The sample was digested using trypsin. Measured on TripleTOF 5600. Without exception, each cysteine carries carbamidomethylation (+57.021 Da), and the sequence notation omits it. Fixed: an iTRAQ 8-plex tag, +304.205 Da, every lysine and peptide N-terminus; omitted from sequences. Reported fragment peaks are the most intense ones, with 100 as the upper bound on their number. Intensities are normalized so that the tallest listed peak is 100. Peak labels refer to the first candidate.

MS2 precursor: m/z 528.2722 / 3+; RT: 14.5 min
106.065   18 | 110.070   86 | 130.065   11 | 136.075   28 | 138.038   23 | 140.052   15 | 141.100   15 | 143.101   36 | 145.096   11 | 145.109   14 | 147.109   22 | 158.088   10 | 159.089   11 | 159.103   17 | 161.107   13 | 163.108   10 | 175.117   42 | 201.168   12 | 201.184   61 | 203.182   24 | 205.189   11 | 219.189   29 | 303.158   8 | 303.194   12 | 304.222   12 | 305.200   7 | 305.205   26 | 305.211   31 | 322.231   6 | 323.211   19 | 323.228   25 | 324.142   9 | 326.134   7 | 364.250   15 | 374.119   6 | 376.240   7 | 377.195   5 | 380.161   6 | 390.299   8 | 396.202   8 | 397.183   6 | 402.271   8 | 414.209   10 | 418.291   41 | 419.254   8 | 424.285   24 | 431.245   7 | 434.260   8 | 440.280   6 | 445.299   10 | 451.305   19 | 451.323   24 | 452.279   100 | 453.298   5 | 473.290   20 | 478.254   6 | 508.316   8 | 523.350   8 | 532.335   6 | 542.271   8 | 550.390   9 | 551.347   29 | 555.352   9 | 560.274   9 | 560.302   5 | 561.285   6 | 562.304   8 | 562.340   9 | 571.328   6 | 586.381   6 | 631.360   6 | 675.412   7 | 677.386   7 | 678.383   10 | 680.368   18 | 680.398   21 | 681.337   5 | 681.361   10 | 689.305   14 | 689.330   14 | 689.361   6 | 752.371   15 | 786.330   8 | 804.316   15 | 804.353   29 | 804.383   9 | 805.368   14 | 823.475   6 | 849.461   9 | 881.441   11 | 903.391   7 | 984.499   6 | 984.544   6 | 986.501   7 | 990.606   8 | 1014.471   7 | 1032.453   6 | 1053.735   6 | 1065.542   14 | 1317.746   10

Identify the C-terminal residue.
R = arginine.

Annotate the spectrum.
175.117 → y1
305.211 → intact tag
374.119 → int(DEE)
414.209 → y3-NH3
424.285 → a1
452.279 → b1
523.350 → a2
542.271 → y4-H2O
551.347 → b2
560.274 → y4
680.398 → b3
689.330 → y5
786.330 → y6-H2O
804.353 → y6
1032.453 → y8

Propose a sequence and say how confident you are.
FVEVDEEQQR (prob. 99%)

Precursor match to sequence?
The deviation from the calculated m/z of 528.2720 is +0.4 ppm.